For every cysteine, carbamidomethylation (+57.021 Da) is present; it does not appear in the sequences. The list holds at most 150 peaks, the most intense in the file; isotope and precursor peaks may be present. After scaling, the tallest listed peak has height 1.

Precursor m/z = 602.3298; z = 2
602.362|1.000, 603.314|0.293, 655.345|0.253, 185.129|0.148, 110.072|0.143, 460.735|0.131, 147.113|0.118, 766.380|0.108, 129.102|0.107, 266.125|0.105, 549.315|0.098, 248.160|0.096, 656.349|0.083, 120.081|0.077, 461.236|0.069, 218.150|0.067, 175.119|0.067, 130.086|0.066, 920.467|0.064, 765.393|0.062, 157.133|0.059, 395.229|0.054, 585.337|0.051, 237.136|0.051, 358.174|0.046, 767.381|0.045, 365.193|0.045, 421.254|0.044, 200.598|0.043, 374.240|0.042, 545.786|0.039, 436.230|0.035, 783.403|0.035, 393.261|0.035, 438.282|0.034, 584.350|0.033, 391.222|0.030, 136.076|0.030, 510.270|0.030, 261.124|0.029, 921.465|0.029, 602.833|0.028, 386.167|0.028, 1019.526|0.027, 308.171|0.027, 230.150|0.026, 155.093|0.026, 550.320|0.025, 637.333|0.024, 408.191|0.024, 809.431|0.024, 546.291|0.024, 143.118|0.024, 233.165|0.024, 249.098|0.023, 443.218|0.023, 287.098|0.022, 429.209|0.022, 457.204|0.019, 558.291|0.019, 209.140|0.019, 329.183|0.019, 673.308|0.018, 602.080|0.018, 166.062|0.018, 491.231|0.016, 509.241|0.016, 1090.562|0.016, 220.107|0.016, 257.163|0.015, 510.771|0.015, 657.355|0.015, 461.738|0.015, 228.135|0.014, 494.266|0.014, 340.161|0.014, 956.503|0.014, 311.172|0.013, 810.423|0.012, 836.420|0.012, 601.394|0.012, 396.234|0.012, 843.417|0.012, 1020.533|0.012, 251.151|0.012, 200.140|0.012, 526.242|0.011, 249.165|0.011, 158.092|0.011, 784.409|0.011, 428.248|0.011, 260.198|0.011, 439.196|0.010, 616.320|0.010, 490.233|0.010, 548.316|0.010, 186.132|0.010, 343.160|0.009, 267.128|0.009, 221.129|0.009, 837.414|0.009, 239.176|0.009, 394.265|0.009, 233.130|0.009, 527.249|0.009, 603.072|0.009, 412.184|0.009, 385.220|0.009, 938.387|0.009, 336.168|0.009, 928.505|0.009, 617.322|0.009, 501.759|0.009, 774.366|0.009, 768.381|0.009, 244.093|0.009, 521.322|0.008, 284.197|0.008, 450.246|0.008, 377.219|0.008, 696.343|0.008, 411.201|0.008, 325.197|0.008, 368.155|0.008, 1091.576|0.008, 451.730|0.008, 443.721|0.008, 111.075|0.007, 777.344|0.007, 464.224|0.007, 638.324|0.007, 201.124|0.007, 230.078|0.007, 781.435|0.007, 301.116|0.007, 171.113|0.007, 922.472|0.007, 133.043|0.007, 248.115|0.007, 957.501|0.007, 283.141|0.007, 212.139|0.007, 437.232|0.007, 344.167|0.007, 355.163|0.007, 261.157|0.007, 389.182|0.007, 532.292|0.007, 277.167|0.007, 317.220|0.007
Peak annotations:
  147.113 y1 +K
  248.160 y2 +T
  395.229 y3 +F
  558.291 y4 +Y
  655.345 y5 +P
  783.403 y6 +Q
  920.467 y7 +H
  460.735 y7^2
  1019.526 y8 +V
  510.270 y8^2
  1090.562 y9 +A
  545.786 y9^2
  185.129 b2 +IA
  284.197 b3 +V
  421.254 b4 +H
  549.315 b5 +Q
  809.431 b7 +PY
  956.503 b8 +F
  129.102 y1-H2O
  130.086 y1-NH3
  230.150 y2-H2O
  377.219 y3-H2O
  637.333 y5-H2O
  638.324 y5-NH3
  765.393 y6-H2O
  766.380 y6-NH3
  451.730 y7-H2O^2
  501.759 y8-NH3^2
  532.292 b5-NH3
  157.133 a2
  393.261 a4
  521.322 a5
  781.435 a7
  928.505 a8
  143.118 int. AV-CO
  171.113 int. AV
  209.140 int. VH-CO
  233.130 int. PY-CO
  237.136 int. VH
  261.124 int. PY
  266.125 int. HQ
  308.171 int. AVH
  365.193 int. VHQ
  389.182 int. QPY
  408.191 int. PYF
  412.184 int. YFT
  436.230 int. AVHQ
  509.241 int. PYFT
  526.242 int. HQPY
  110.072 imm H
  120.081 imm F
  136.076 imm Y
  111.075 imm H isotope
  186.132 b2 isotope
  249.165 y2 isotope
  267.128 int. HQ isotope
  394.265 a4 isotope
  396.234 y3 isotope
  437.232 int. AVHQ isotope
  461.236 y7^2 isotope
  461.738 y7^2 2nd isotope
  510.771 y8^2 isotope
  546.291 y9^2 isotope
  550.320 b5 isotope
  656.349 y5 isotope
  657.355 y5 2nd isotope
  767.381 y6-NH3 isotope
  768.381 y6-NH3 2nd isotope
  784.409 y6 isotope
  921.465 y7 isotope
  922.472 y7 2nd isotope
  957.501 b8 isotope
  1020.533 y8 isotope
Best hit: IAVHQPYFTK 99%
Precursor mass error: +0.2 ppm
Share of listed intensity explained: 53%
Protein match: 1-Cys peroxiredoxin (GEV33_013510, A0A8J6H714)
Position in protein: 52-61
Organism: Tenebrio molitor

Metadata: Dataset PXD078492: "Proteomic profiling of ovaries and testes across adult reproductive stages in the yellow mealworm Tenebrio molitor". The biological source of the sample is Tenebrio molitor. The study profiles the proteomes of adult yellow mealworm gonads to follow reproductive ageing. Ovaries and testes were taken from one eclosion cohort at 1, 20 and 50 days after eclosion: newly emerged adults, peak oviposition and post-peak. Experimental condition: material: ovary; time: 1 days post-eclosion. Digestion was done with trypsin. Spectra were recorded on Q Exactive HF using HCD fragmentation.